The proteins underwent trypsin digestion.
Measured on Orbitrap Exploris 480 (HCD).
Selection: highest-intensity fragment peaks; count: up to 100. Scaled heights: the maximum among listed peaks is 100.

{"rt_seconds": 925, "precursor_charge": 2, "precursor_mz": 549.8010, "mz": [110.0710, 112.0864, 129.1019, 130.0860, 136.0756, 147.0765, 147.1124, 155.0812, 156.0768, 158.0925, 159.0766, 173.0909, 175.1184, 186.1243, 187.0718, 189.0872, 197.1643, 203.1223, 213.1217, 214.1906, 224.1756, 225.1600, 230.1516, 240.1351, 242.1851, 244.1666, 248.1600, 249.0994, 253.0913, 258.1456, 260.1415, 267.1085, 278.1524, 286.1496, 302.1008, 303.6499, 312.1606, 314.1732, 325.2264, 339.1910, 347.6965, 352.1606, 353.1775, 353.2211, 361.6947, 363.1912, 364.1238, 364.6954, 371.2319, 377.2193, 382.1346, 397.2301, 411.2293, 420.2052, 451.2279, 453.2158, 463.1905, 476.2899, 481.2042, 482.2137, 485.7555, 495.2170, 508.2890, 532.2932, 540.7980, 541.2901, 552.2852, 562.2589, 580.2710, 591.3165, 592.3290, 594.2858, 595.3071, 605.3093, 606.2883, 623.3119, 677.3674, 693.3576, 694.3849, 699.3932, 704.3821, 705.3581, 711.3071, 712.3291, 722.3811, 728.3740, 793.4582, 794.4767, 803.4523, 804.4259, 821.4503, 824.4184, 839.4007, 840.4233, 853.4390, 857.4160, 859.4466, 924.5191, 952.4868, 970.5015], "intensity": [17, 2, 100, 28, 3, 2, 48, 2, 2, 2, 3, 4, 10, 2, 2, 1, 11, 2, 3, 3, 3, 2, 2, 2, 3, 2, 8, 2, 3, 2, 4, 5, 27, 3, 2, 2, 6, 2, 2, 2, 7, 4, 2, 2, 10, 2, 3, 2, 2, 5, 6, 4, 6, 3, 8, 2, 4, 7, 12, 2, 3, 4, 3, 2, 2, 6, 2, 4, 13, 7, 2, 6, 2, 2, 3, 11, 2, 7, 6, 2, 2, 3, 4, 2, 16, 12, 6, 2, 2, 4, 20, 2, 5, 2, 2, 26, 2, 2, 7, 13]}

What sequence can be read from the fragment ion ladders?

Converting the precursor at m/z 549.8010 (2+) to neutral mass gives 1097.587 Da.

y series, reading in from the C-terminus, initial value water plus a proton (19.018):
y1 147.1124: +128.0946 = K
y2 278.1524: +131.0400 = M
y3 377.2193: +99.0669 = V
y4 476.2899: +99.0706 = V
y5 591.3165: +115.0266 = D
y6 728.3740: +137.0575 = H
y7 857.4160: +129.0420 = E
y8 970.5015: +113.0855 = L/I
Whole peptide (MH+) minus the last y ion: 128.09 = K

Reading the b ions from the N-terminus, with a proton (1.007) as the start:
b2 242.1851: +241.1778 = maybe K + L/I; order not shown
b3 371.2319: +129.0468 = E
b4 508.2890: +137.0571 = H
b5 623.3119: +115.0229 = D
b6 722.3811: +99.0692 = V
b7 821.4503: +99.0692 = V
b8 952.4868: +131.0365 = M
MH+ minus water minus the last b ion: 128.10 = K

The matched sequence, KIEHDVVMK, has a theoretical mass of 1097.590 Da. Note that the steps do not separate L from I.

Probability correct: 99%
Marked peaks: 129.10 is y1-H2O, 147.11 is y1, 130.09 is y1-NH3, 278.15 is y2, 857.42 is y7, 821.45 is b7, 110.07 is imm(H), 722.38 is b6, 970.50 is y8, 481.20 is internal EHDV, 728.37 is y6, 623.31 is b5, 361.69 is b6²⁺, 451.23 is internal HDVV, 476.29 is y4, 952.49 is b8, 591.32 is y5, 382.13 is internal EHD, 312.16 is b5²⁺, 411.23 is b7²⁺, 793.46 is a7, 541.29 is parent-NH3²⁺, 694.38 is a6, 377.22 is y3, 839.40 is y7-H2O, 267.11 is internal EH, 352.16 is internal HDV, 495.22 is internal IEHD, 260.14 is y2-H2O, 804.43 is b7-NH3, 364.12 is internal EHD-H2O, 224.18 is b2-H2O, 242.19 is b2, 606.29 is b5-NH3, 705.36 is b6-NH3, 508.29 is b4, 253.09 is internal HD, 214.19 is a2, 485.76 is y8²⁺, 420.21 is y7-H2O²⁺, 364.70 is y6²⁺, 605.31 is b5-H2O, 371.23 is b3, 353.22 is b3-H2O, 225.16 is b2-NH3, 314.17 is internal DVV, 303.65 is b5-NH3²⁺, 249.10 is internal EH-H2O, 540.80 is parent-H2O²⁺, 353.18 is b6-NH3²⁺